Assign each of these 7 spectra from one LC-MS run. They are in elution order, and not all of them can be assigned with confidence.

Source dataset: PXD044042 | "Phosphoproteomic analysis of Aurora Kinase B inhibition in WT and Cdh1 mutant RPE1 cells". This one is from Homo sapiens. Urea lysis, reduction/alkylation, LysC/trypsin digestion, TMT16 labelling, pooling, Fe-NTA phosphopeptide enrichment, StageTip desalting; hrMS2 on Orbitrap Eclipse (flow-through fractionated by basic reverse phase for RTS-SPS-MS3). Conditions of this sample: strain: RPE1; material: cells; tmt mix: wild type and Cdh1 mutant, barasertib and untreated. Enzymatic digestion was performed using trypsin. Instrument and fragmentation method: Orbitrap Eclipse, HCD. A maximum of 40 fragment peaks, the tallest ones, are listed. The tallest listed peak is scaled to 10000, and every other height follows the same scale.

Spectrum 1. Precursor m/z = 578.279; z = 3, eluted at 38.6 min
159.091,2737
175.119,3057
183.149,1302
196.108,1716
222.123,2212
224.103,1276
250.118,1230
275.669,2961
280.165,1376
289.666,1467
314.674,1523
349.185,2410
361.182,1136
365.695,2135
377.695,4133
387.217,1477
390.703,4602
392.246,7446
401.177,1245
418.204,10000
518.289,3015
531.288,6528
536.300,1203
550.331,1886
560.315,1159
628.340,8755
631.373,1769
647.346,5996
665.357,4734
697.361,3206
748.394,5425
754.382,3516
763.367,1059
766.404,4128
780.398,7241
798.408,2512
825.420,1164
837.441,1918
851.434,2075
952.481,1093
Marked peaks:
- 175.119: y1 +R
- 361.182: y3 +GE
- 418.204: y4 +G
- 531.288: y5 +L
- 628.340: y6 +P
- 314.674: y6 2+
- 392.246: b1 +[+304.2071]-S
- 665.357: b3 +WS
- 766.404: b4 +T
- 837.441: b5 +A
- 401.177: y4-NH3
- 697.361: y7-H3PO4
- 349.185: y7-H3PO4 2+
- 798.408: y8-H3PO4
- 560.315: b2-H2O
- 647.346: b3-H2O
- 748.394: b4-H2O
- 550.331: a2
- 159.091: imm(W)
Rank 1: [+304.2071]-SWSTATS[+79.9663]PLGGER
Confidence: fairly confident, 95%
PTMs: a TMTpro tag on the N-terminus and phosphorylation on S7; From protein: LIM and calponin homology domains-containing protein 1 (LIMCH1, Q9UPQ0); Order taken from the database: W2-S3, T6-S7, G11-E12

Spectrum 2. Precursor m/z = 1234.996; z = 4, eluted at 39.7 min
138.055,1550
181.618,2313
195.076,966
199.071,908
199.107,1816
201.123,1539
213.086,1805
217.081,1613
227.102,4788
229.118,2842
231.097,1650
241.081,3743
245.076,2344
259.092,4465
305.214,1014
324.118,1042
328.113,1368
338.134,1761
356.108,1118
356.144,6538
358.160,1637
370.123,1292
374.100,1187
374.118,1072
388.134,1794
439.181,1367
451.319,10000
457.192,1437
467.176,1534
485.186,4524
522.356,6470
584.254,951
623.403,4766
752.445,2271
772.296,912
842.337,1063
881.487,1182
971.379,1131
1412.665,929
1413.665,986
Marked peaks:
- 451.319: y1 +K[+304.2071]
- 522.356: y2 +A
- 623.403: y3 +T
- 752.445: y4 +E
- 881.487: y5 +E
- 1412.665: y10
- 229.118: b2 +VE
- 358.160: b3 +E
- 584.254: b5 +EP
- 842.337: b7 +EE
- 971.379: b8 +E
- 201.123: a2
- 338.134: EEP-H2O internal
- 356.108: EDE-H2O internal
- 356.144: EEP internal
- 370.123: EEE-H2O internal
- 374.118: EDE internal
- 388.134: EEE internal
- 457.192: PEET internal
- 485.186: EEEP internal
- 305.214: intact tag
- 1413.665: y10 13C
Rank 1: VEEEPEEEPEETAEDTTEDTEQDEDEEM[+15.9949]DVGTDEEEETAK[+304.2071]
Confidence: fairly confident, 90%
PTMs: oxidation on M28 and a TMTpro tag on K40; From protein: Endoplasmin (HSP90B1, P14625); Order taken from the database: V1-E2, E4-P5, P9-V30, G31-E35

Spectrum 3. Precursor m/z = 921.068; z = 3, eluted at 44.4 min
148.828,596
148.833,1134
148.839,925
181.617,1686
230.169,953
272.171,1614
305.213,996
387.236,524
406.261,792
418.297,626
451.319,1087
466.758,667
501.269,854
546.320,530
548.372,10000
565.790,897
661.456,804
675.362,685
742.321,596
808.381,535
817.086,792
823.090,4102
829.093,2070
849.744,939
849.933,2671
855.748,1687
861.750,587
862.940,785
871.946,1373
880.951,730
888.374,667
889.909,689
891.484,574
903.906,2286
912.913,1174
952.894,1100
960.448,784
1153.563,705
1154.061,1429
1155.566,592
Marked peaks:
- 451.319: y1 +K[+304.2071]
- 548.372: y2 +P
- 661.456: y3 +I
- 406.261: b1 +[+304.2071]-T
- 387.236: y4-NH3 2+
- 546.320: b3-H3PO4
- 675.362: b4-H3PO4
- 466.758: b6-H3PO4 2+
- 305.213: intact tag
Rank 1: [+304.2071]-TAS[+79.9663]ETRSEGS[+79.9663]EY[+79.9663]EEIPK[+304.2071]
Confidence: doubtful, 25%
Next best: [+304.2071]-TAS[+79.9663]ETRS[+79.9663]EGS[+79.9663]EYEEIPK[+304.2071] - doubtful, 25%; [+304.2071]-TAS[+79.9663]ETRS[+79.9663]EGSEY[+79.9663]EEIPK[+304.2071] - doubtful, 20%

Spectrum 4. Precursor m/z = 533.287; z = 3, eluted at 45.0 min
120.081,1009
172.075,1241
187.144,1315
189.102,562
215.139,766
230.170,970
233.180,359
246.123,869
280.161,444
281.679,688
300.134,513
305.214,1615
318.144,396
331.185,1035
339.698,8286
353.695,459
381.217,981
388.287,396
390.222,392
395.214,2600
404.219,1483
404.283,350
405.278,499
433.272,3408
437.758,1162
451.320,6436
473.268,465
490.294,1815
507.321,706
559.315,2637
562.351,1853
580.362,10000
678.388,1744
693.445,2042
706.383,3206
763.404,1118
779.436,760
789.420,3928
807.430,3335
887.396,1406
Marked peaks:
- 451.320: y1 +K[+304.2071]
- 580.362: y2 +E
- 693.445: y3 +I
- 433.272: b1 +[+304.2071]-Q
- 490.294: b2 +G
- 562.351: y2-H2O
- 281.679: y2-H2O 2+
- 473.268: b2-NH3
- 559.315: b3-H3PO4
- 706.383: b4-H3PO4
- 807.430: b5-H3PO4
- 887.396: b5-H2O
- 405.278: a1
- 187.144: TI-CO internal
- 215.139: TI internal
- 120.081: imm(F)
- 305.214: intact tag
Rank 1: [+304.2071]-QGS[+79.9663]FTIEK[+304.2071]
Confidence: confident, 99%
PTMs: a TMTpro tag on the N-terminus, phosphorylation on S3 and a TMTpro tag on K8; From protein: Centrosomal protein of 170 kDa (CEP170, Q5SW79); Order taken from the database: S3-T5

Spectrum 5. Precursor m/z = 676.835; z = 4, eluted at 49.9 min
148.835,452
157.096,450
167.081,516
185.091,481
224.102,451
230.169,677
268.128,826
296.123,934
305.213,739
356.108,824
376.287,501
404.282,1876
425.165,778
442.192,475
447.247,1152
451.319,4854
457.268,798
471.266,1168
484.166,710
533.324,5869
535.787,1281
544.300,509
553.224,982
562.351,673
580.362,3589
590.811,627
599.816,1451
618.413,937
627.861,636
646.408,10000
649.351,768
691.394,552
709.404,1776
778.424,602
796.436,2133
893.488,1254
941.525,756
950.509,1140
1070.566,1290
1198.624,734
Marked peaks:
- 451.319: y1 +K[+304.2071]
- 580.362: y2 +E
- 709.404: y3 +E
- 796.436: y4 +S
- 893.488: y5 +P
- 447.247: y5 2+
- 950.509: y6 +G
- 404.282: b1 +[+304.2071]-V
- 533.324: b2 +E
- 646.408: b3 +L
- 562.351: y2-H2O
- 691.394: y3-H2O
- 778.424: y4-H2O
- 941.525: b6-H3PO4
- 1070.566: b7-H3PO4
- 1198.624: b8-H3PO4
- 376.287: a1
- 618.413: a3
- 157.096: PS-CO internal
- 167.081: PS-H2O internal
- 185.091: PS internal
- 305.213: intact tag
Rank 1: [+304.2071]-VELPS[+79.9663]EEQVSGSQGPSEEK[+304.2071]
Confidence: confident, 99%
PTMs: a TMTpro tag on the N-terminus, phosphorylation on S5 and a TMTpro tag on K19; From protein: A-kinase anchor protein 12 (AKAP12, Q02952); Order taken from the database: P4-Q13

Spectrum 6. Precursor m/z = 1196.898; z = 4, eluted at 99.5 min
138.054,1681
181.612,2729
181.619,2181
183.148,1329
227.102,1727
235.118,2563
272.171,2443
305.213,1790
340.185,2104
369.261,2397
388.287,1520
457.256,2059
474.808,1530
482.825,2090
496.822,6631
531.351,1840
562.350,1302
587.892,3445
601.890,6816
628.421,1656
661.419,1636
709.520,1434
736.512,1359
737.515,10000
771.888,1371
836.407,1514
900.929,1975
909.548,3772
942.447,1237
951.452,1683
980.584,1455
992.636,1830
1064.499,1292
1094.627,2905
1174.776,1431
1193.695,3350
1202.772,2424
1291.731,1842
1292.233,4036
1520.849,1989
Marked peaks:
- 272.171: y2 +PR
- 909.548: y8
- 980.584: y9 +A
- 1094.627: y10 +N
- 1193.695: y11 +V
- 1520.849: y14 +NNV
- 737.515: b1 +[+304.2071]-K[+304.2071]
- 369.261: b1 2+
- 992.636: b4 +PGT
- 496.822: b4 2+
- 1202.772: b6 +PL
- 601.890: b6 2+
- 1291.731: y24-H3PO4 2+
- 709.520: a1
- 1174.776: a6
- 235.118: PH internal
- 305.213: intact tag
- 1292.233: y24-H3PO4 2+ 13C
Rank 1: [+304.2071]-K[+304.2071]PGTPLPPPATSPSS[+79.9663]PRPLS[+79.9663]PVPHVNNVVNAPLSINIPR with an M+1 precursor
Confidence: doubtful, 30%
Next best: [+304.2071]-K[+304.2071]PGTPLPPPATS[+79.9663]PSSPRPLS[+79.9663]PVPHVNNVVNAPLSINIPR with an M+1 precursor - doubtful, 20%; [+304.2071]-K[+304.2071]PGTPLPPPATS[+79.9663]PSS[+79.9663]PRPLSPVPHVNNVVNAPLSINIPR with an M+1 precursor - doubtful, 15%

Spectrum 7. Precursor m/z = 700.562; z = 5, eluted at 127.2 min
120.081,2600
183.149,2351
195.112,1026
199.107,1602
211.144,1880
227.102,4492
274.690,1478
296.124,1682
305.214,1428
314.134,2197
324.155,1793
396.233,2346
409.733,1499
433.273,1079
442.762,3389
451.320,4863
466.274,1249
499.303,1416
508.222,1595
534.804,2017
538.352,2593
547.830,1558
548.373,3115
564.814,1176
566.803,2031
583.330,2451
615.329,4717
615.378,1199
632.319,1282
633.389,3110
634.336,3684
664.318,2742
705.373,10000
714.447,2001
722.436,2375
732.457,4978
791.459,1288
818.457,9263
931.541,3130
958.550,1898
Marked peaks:
- 451.320: y1 +K[+304.2071]
- 538.352: y2 +S
- 722.436: y4 +PS
- 664.318: y9 2+
- 634.336: b3 +[+304.2071]-EAE
- 705.373: b4 +A
- 818.457: b5 +L
- 931.541: b6 +L
- 791.459: y5-H3PO4
- 396.233: y5-H3PO4 2+
- 566.803: y8-H3PO4 2+
- 615.329: y9-H3PO4 2+
- 632.319: y9-CH4SO 2+
- 183.149: PI-CO internal
- 195.112: PP internal
- 199.107: TP internal
- 211.144: PI internal
- 227.102: PE internal
- 296.124: PES-H2O internal
- 314.134: PES internal
- 305.214: intact tag
Rank 1: [+304.2071]-EAEALLQSMGLTPESPIVPPPM[+15.9949]S[+79.9663]PSSK[+304.2071] with an M+1 precursor
Confidence: fairly confident, 90%
PTMs: a TMTpro tag on the N-terminus, oxidation on M22, phosphorylation on S23 and a TMTpro tag on K27; From protein: Isoform 2B of Cytoplasmic dynein 1 intermediate chain 2 (DYNC1I2, Q13409-2); Order taken from the database: E1-E3, Q7-V18, P19-S23, P24-S25